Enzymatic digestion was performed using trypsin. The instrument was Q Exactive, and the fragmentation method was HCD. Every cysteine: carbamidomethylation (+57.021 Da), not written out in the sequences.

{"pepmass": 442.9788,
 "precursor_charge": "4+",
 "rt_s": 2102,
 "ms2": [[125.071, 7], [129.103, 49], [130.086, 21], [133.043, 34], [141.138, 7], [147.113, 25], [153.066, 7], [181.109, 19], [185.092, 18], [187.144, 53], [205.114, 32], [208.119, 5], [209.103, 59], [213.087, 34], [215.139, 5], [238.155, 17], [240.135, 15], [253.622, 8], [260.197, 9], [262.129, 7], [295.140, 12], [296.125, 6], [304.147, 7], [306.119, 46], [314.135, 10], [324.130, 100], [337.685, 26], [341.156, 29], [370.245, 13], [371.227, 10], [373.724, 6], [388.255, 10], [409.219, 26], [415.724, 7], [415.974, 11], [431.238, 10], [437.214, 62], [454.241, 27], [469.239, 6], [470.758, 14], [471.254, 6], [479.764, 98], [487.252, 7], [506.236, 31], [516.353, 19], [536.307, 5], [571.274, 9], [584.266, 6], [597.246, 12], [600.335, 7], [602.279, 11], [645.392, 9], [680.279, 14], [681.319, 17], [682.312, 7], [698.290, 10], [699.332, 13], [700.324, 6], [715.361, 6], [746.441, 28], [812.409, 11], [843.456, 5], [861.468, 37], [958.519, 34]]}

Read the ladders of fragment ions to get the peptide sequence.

The precursor is at m/z 442.9788, its charge is 4+, and its neutral mass is 1767.886 Da.

Here is the y series, read from the C-terminus and starting from water plus a proton (19.018):
y1 147.113: +128.095 = K
y2 260.197: +113.084 = L/I
y3 388.255: +128.058 = Q
y4 516.353: +128.098 = K
y5 645.392: +129.039 = E
y6 746.441: +101.049 = T
y7 861.468: +115.027 = D
y8 958.519: +97.051 = P
Final y -> MH+: 810.37 = a gap, left open

b ions: N-terminus first, starting mass one proton (1.007):
b2 209.103: +208.096 = tentatively A + H, order unknown
b3 324.130: +115.027 = D
b4 437.214: +113.084 = L/I
b5 597.246: +160.032 = C(+57.02)
b6 698.290: +101.044 = T

From b 698.290, y 958.519 and the neutral mass: 113.09 = L/I

Reading, N- to C-terminus: [208.096 Da]DLCTLPDTEKQLK (unresolved stretches are given as masses). L = Leu or Ile.

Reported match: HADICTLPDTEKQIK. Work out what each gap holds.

208.096 Da is HA, whose residues add up to 208.096.
Calculated mass 1767.883 Da; observed 1767.886 Da.

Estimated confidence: 99%
Assigned peaks:
* 147.11 = y1
* 260.20 = y2
* 388.26 = y3
* 516.35 = y4
* 645.39 = y5
* 746.44 = y6
* 373.72 = y6 2+
* 861.47 = y7
* 431.24 = y7 2+
* 958.52 = y8
* 479.76 = y8 2+
* 536.31 = y9 2+
* 209.10 = b2
* 324.13 = b3
* 437.21 = b4
* 597.25 = b5
* 698.29 = b6
* 129.10 = y1-H2O
* 130.09 = y1-NH3
* 370.25 = y3-H2O
* 371.23 = y3-NH3
* 843.46 = y7-H2O
* 470.76 = y8-H2O 2+
* 471.25 = y8-NH3 2+
* 306.12 = b3-H2O
* 680.28 = b6-H2O
* 181.11 = a2
* 409.22 = a4
* 185.09 = int(PD-CO)
* 187.14 = int(TL-CO)
* 213.09 = int(PD)
* 215.14 = int(TL)
* 296.13 = int(PDT-H2O)
* 314.14 = int(PDT)
* 487.25 = int(TEKQ)
* 571.27 = int(PDTEK)
* 699.33 = int(PDTEKQ)
* 133.04 = Imm-C(cam)